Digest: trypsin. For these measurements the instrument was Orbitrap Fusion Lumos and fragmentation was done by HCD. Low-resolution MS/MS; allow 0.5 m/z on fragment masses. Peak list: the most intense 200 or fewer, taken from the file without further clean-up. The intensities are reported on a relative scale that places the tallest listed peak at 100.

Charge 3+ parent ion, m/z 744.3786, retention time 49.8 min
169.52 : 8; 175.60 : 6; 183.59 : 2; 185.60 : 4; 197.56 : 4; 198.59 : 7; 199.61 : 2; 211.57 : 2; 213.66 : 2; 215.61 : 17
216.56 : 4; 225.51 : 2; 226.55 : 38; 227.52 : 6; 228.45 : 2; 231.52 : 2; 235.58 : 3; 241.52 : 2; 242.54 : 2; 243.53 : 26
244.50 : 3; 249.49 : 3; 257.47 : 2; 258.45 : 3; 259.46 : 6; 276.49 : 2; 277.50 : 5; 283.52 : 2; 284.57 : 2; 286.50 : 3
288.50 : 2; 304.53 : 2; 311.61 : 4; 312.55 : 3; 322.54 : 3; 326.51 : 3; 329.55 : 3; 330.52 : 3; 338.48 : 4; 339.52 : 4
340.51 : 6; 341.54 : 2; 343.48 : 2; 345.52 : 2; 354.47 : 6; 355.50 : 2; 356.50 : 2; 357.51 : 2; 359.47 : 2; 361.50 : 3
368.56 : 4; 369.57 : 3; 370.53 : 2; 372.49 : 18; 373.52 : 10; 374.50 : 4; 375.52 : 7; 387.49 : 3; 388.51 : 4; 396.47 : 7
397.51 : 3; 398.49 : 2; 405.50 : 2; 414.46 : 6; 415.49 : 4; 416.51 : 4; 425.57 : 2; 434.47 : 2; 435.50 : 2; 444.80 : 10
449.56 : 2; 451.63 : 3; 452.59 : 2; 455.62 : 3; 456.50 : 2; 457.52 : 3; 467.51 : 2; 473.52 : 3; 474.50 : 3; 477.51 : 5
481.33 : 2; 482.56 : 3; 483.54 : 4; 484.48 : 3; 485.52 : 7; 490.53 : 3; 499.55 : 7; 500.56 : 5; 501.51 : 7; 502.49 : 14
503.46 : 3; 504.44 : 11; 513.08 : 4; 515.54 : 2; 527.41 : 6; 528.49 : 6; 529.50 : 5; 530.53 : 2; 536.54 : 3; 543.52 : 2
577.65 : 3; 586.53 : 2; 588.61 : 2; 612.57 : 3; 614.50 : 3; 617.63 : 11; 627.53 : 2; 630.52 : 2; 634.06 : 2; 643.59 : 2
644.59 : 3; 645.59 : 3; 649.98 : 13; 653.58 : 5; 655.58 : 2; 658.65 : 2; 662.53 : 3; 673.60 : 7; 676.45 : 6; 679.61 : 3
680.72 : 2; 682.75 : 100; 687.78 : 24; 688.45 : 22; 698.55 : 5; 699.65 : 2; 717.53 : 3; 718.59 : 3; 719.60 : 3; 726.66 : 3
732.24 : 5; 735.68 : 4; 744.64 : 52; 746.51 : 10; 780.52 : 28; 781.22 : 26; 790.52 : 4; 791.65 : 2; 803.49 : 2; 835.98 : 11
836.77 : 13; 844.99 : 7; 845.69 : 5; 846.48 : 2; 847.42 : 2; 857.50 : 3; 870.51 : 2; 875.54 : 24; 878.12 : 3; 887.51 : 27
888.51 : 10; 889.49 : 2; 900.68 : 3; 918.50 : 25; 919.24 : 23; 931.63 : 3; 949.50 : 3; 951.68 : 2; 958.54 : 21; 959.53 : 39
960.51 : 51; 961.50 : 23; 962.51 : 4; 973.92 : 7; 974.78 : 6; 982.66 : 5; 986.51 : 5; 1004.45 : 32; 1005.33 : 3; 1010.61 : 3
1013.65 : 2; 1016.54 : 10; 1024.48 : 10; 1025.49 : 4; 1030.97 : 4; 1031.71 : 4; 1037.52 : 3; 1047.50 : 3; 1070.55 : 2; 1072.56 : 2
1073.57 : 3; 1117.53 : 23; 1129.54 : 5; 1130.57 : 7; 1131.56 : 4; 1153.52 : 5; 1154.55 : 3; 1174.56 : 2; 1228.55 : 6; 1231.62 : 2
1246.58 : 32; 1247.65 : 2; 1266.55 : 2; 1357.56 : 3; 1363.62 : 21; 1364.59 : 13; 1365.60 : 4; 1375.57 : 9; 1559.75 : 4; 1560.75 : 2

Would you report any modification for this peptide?
No, none.

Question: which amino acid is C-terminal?
R = arginine.

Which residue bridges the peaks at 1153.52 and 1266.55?
The two peaks differ by 113.03; this matches leucine or isoleucine (L/I), residue mass 113.08.

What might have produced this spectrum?
GLPQFEPVPLEHPHYEVSR
Probability correct: 99%

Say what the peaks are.
682.75 y11^2
780.52 y13^2
887.51 y7
918.50 y15^2
687.78 y17^3
1363.62 y11
1364.59 y11 M+1
835.98 y14-18^2
1024.48 y8
888.51 y7 M+1
1153.52 y9
1025.49 y8 M+1
1559.75 y13
1154.55 y9 M+1
1266.55 y10

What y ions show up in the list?
y7, y8, y9, y10, y11, y13, y15 and y17.